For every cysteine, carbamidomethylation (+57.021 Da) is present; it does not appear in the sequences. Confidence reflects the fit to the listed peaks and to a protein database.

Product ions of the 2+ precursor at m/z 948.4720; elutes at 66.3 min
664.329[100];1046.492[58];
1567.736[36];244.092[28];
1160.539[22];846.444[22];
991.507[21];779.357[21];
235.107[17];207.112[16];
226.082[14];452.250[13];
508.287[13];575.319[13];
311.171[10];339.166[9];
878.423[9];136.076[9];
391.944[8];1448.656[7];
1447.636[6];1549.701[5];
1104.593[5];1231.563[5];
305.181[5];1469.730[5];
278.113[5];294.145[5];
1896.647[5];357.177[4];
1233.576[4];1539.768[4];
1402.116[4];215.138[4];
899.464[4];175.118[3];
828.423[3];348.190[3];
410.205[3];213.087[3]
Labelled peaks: {"305.181": "y3 +TGK", "452.250": "y4 +F", "664.329": "y6 +PD", "779.357": "y7 +D", "878.423": "y8 +V", "991.507": "y9 +I", "1104.593": "y10 +I", "1539.768": "y15", "244.092": "b2 +EN", "357.177": "b3 +I", "226.082": "b2-18", "339.166": "b3-18", "410.205": "b4-18", "213.087": "int(DP)", "136.076": "imm(Y)"}
Top hit: ENIAGSGYIIVDPDFTGK
Confidence: 0.99
Modifications: none
Calculated monoisotopic mass: 1894.9313 Da
Share of listed intensity explained: 47%
Bond coverage: 9 of 17
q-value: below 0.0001
Observed mass: 1894.929 Da
Probable co-eluting peptide: SFITTDANPYYDSFVR (2+), giving y1 175.118, b2 235.107, b3 348.190, y4 508.287, y8 1046.492, y9 1160.539

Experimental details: The sample material stems from Schistosoma mansoni. Experimental condition: material: esophageal fragment of adult worm; time: adult, 45 days after mouse infection. The proteins were cleaved with trypsin. Measurements were performed with Q Exactive HF as the instrument.